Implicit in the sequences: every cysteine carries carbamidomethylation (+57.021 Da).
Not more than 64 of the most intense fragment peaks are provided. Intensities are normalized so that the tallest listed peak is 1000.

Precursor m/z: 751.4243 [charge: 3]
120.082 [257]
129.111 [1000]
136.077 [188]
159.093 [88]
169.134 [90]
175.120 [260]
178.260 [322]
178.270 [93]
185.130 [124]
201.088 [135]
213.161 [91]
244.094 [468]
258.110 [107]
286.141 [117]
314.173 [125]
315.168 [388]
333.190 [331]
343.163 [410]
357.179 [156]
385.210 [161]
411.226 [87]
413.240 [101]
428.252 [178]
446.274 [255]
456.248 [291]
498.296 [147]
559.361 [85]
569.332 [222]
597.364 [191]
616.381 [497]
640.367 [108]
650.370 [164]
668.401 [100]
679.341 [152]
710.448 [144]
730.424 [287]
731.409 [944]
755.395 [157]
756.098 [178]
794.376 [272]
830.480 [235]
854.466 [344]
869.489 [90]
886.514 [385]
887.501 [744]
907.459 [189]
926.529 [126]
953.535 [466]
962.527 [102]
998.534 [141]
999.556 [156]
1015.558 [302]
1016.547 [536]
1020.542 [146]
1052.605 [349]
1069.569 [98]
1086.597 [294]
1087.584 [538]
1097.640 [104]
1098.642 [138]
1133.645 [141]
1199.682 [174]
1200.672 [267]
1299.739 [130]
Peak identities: 175.120 -> y1+, 333.190 -> y3+, 446.274 -> y4+, 559.361 -> y5+, 616.381 -> y6+, 731.409 -> y7+, 830.480 -> y8+, 887.501 -> y9+, 1016.547 -> y10+, 1087.584 -> y11+, 1200.672 -> y12+, 1299.739 -> y13+, 650.370 -> y13++, 244.094 -> b3+, 343.163 -> b4+, 456.248 -> b5+, 569.332 -> b6+, 640.367 -> b7+, 755.395 -> b8+, 854.466 -> b9+, 953.535 -> b10+, 1052.605 -> b11+, 869.489 -> y9-H2O+, 998.534 -> y10-H2O+, 1069.569 -> y11-H2O+, 315.168 -> a4+, 428.252 -> a5+, 185.130 -> int. LA, 201.088 -> int. AE, 213.161 -> int. VI, 258.110 -> int. AEG, 286.141 -> int. ADV, 314.173 -> int. DVV, 357.179 -> int. AEGV, 385.210 -> int. GDVI, 413.240 -> int. ILAD
Proposed sequence: AGDVILADVVVLAEGVN(+0.98)GLLGTR
P(correct): 99%
PTMs: deamidation on N17; Elemental formula: C99H170N26O33; Explained intensity: 63%; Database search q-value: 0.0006; Source protein: Protein FixC (RHE_PD00226, Q8KLB7); Position in protein: 150-172; Precursor neutral mass: 2251.251 Da

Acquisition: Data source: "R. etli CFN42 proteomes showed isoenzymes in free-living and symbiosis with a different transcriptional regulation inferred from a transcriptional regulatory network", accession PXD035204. organism=Rhizobium etli CFN 42. The sample: strain: CFN42; material: bacteroids from root nodules; setting: symbiosis with Phaseolus vulgaris; time: 18 days post-inoculation. Proteolysis: trypsin. The measurements used LTQ as the mass spectrometer and HCD for fragmentation.